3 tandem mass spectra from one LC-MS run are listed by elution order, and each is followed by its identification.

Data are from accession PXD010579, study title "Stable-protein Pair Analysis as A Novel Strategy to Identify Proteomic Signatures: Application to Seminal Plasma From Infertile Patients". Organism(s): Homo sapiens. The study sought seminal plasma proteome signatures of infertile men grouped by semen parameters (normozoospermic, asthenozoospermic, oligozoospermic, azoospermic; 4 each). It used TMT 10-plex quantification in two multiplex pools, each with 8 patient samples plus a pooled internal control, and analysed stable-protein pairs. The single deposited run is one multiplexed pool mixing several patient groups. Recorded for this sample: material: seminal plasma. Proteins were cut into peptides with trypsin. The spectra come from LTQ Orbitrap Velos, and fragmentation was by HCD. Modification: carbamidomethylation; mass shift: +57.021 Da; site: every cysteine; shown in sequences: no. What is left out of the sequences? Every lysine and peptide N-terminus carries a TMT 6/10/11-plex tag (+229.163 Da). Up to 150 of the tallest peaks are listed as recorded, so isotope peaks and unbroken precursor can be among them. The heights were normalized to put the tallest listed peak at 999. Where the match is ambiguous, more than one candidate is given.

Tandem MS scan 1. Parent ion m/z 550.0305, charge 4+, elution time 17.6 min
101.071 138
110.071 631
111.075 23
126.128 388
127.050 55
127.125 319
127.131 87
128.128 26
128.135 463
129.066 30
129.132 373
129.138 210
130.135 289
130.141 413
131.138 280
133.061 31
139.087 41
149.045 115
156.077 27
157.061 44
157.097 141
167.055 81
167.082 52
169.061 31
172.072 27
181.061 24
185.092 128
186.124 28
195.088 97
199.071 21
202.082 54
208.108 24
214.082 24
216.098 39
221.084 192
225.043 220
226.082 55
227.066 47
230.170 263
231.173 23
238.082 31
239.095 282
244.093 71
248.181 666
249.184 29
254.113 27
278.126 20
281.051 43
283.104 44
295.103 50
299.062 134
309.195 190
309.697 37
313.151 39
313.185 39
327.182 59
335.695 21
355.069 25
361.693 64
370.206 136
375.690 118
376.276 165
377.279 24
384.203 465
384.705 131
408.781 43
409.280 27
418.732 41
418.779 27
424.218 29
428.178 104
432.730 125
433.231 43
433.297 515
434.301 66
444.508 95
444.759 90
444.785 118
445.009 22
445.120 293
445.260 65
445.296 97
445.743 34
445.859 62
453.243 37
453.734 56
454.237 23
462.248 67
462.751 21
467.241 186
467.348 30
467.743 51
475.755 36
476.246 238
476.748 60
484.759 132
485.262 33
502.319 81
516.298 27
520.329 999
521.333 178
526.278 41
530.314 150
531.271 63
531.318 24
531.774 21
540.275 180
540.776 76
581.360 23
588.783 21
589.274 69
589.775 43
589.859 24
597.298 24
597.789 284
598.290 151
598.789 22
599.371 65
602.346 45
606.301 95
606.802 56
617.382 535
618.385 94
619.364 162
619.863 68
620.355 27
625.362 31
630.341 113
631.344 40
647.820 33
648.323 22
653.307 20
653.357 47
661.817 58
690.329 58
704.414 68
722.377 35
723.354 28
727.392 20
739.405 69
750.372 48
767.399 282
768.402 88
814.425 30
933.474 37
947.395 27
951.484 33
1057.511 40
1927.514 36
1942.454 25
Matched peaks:
376.276	y1 +K
433.297	y2 +G
520.329	y3 +S
617.382	y4 +P
309.195	y4^2
704.414	y5 +S
653.357	b4
327.182	b4^2
767.399	b5 +N
384.203	b5^2
432.730	b6^2 +P
951.484	b7 +S
476.246	b7^2
540.275	b8^2 +Q
597.789	b9^2 +D
661.817	b10^2 +Q
690.329	b11^2 +G
502.319	y3-18
599.371	y4-18
750.372	b5-17
375.690	b5-17^2
424.218	b6-17^2
933.474	b7-18
467.241	b7-18^2
531.271	b8-18^2
588.783	b9-18^2
589.274	b9-17^2
653.307	b10-17^2
625.362	a4
739.405	a5
157.097	internal-PS-28
167.082	internal-PS-18
172.072	internal-GN
185.092	internal-PS
202.082	internal-NS
216.098	internal-SQ
244.093	internal-QD
313.151	internal-PSQ
428.178	internal-PSQD
101.071	imm(Q)
110.071	imm(H)
230.170	whole tag
126.128	reporter ion
127.125	reporter ion
127.131	reporter ion
128.128	reporter ion
128.135	reporter ion
129.132	reporter ion
129.138	reporter ion
130.135	reporter ion
130.141	reporter ion
131.138	reporter ion
111.075	imm(H) M+1
231.173	whole tag M+1
309.697	y4^2 M+1
377.279	y1 M+1
384.705	b5^2 M+1
433.231	b6^2 M+1
434.301	y2 M+1
467.743	b7-18^2 M+1
476.748	b7^2 M+1
521.333	y3 M+1
531.774	b8-18^2 M+1
540.776	b8^2 M+1
589.775	b9-17^2 M+1
598.290	b9^2 M+1
598.789	b9^2 M+2
618.385	y4 M+1
768.402	b5 M+1
Shortlist:
* HGTQNPSQDQGNSPSGK: 0.99
Modified residues: only the fixed ones; Intensity explained: 66%; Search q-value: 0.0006

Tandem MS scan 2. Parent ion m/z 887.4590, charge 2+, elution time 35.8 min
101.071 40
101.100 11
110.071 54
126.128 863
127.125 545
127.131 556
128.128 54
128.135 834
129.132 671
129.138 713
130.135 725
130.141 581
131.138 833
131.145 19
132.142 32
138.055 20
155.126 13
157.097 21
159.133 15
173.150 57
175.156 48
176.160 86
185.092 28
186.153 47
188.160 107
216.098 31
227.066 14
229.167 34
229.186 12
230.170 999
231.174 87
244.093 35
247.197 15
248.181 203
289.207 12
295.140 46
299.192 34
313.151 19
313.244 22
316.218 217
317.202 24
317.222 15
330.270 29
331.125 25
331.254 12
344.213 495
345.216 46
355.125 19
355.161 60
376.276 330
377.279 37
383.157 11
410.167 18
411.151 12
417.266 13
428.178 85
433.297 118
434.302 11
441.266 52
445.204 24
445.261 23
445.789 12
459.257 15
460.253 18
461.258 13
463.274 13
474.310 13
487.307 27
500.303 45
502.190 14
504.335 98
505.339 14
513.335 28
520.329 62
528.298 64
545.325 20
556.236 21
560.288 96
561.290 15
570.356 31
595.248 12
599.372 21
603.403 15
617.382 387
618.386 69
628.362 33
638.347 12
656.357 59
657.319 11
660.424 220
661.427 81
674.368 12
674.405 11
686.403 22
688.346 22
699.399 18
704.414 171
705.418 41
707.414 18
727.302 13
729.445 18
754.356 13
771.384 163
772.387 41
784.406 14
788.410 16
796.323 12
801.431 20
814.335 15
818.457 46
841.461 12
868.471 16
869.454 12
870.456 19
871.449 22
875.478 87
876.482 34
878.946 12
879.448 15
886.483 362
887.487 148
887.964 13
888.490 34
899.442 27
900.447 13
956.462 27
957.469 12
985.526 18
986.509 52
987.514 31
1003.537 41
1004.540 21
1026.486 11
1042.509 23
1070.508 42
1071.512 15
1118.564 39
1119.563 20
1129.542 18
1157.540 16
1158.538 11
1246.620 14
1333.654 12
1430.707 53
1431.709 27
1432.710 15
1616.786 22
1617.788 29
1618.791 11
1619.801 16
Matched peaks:
376.276	y1 +K
433.297	y2 +G
520.329	y3 +S
617.382	y4 +P
704.414	y5 +S
818.457	y6 +N
875.478	y7 +G
1003.537	y8 +Q
1118.564	y9 +D
1246.620	y10 +Q
1333.654	y11 +S
1430.707	y12 +P
344.213	b1 +N
441.266	b2 +P
528.298	b3 +S
656.357	b4 +Q
771.384	b5 +D
899.442	b6 +Q
956.462	b7 +G
1070.508	b8 +N
1157.540	b9 +S
599.372	y4-18
686.403	y5-18
801.431	y6-17
985.526	y8-18
986.509	y8-17
638.347	b4-18
754.356	b5-17
316.218	a1
500.303	a3
628.362	a4
871.449	a6
1042.509	a8
1129.542	a9
878.946	parent-17^2
157.097	internal-PS-28
185.092	internal-PS
216.098	internal-SQ
244.093	internal-QD
295.140	internal-PSQ-18
313.151	internal-PSQ
331.125	internal-SQD
428.178	internal-PSQD
556.236	internal-PSQDQ
101.071	imm(Q)
230.170	whole tag
126.128	reporter ion
127.125	reporter ion
127.131	reporter ion
128.128	reporter ion
128.135	reporter ion
129.132	reporter ion
129.138	reporter ion
130.135	reporter ion
130.141	reporter ion
131.138	reporter ion
131.145	reporter ion
132.142	reporter ion M+1
231.174	whole tag M+1
317.222	a1 M+1
345.216	b1 M+1
377.279	y1 M+1
434.302	y2 M+1
618.386	y4 M+1
705.418	y5 M+1
772.387	b5 M+1
876.482	y7 M+1
879.448	parent-17^2 M+1
900.447	b6 M+1
957.469	b7 M+1
987.514	y8-17 M+1
1004.540	y8 M+1
1071.512	b8 M+1
1119.563	y9 M+1
1158.538	b9 M+1
1431.709	y12 M+1
1432.710	y12 M+2
Shortlist:
* NPSQDQGNSPSGK: 0.99
Modified residues: only the fixed ones; Intensity explained: 81%; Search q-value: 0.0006

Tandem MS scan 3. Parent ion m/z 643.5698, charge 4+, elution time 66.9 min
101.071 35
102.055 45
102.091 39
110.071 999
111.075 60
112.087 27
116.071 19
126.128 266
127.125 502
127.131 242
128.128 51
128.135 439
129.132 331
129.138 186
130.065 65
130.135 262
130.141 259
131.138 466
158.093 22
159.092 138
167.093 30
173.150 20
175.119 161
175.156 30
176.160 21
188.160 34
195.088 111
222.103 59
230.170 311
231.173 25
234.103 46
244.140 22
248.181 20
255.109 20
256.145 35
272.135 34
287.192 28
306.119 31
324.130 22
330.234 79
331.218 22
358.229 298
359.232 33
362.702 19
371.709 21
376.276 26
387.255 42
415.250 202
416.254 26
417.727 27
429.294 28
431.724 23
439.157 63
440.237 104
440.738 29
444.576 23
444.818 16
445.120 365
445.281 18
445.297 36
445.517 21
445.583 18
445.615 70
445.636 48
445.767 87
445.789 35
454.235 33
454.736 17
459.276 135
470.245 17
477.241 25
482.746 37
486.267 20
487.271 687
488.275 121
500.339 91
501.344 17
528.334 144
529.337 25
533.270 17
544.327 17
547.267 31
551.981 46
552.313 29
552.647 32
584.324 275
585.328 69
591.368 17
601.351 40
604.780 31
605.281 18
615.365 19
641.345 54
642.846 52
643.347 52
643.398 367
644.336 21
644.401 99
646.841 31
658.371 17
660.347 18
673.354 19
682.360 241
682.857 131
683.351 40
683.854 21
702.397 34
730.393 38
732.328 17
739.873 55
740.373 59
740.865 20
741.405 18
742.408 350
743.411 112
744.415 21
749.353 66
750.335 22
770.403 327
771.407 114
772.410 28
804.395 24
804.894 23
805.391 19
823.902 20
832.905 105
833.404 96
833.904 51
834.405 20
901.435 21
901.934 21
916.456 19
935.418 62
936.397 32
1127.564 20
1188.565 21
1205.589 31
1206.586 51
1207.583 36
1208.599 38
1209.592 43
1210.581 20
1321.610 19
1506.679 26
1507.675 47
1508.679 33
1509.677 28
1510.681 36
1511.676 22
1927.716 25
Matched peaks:
175.119	y1 +R
477.241	y4 +STN
749.353	y7 +SGQ
935.418	y9 +GE
646.841	y10^2 +K
682.360	y11^2 +A
739.873	y12^2 +N(deam)
804.395	y13^2 +E
832.905	y14^2 +G
901.435	y15^2 +H
358.229	b1 +Q
487.271	b2 +E
584.324	b3 +P
770.403	b4 +W
454.235	b5^2 +H
482.746	b6^2 +G
547.267	b7^2 +E
604.780	b8^2 +N(deam)
158.093	y1-17
272.135	y2-17
732.328	y7-17
673.354	y11-18^2
823.902	y14-18^2
470.245	b2-17
330.234	a1
459.276	a2
742.408	a4
167.093	internal-HG-28
195.088	internal-HG
306.119	internal-HGE-18
324.130	internal-HGE
439.157	internal-HGEN(deam)
544.327	internal-N(deam)AK
601.351	internal-N(deam)AKG
615.365	internal-AKGE
101.071	imm(Q)
102.055	imm(E)
110.071	imm(H)
112.087	imm(R-17)
159.092	imm(W)
230.170	whole tag
126.128	reporter ion
127.125	reporter ion
127.131	reporter ion
128.128	reporter ion
128.135	reporter ion
129.132	reporter ion
129.138	reporter ion
130.135	reporter ion
130.141	reporter ion
131.138	reporter ion
111.075	imm(H) M+1
231.173	whole tag M+1
359.232	b1 M+1
454.736	b5^2 M+1
488.275	b2 M+1
585.328	b3 M+1
605.281	b8^2 M+1
682.857	y11^2 M+1
740.373	y12^2 M+1
743.411	a4 M+1
744.415	a4 M+2
771.407	b4 M+1
772.410	b4 M+2
804.894	y13^2 M+1
805.391	y13^2 M+2
833.404	y14^2 M+1
833.904	y14^2 M+2
834.405	y14^2 M+3
901.934	y15^2 M+1
Shortlist:
* QEPWHGEN(deam)AKGESGQSTNR: 0.99
Modified residues: deamidation on N8; Intensity explained: 72%; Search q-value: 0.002